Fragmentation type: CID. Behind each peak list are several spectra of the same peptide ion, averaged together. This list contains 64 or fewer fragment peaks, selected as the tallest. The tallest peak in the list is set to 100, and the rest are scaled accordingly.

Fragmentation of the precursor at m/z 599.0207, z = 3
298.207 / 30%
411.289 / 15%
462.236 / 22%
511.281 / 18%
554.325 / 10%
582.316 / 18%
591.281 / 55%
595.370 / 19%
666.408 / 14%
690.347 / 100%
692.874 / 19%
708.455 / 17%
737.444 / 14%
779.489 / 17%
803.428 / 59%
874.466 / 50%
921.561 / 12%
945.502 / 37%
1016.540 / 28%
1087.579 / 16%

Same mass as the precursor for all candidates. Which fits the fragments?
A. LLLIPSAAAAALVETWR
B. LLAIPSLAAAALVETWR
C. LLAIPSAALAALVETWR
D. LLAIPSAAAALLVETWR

B fits best.

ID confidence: firm, 99%
Annotation: y5 690.347, y6 803.428, y4 591.281, y7 874.466, y8 945.502, b3 298.207, y9 1016.540, y3 462.236, y13++ 692.874, b6 595.370, int. PSLAAA 511.281, b7 708.455, b8 779.489, y10 1087.579, b4 411.289, b10 921.561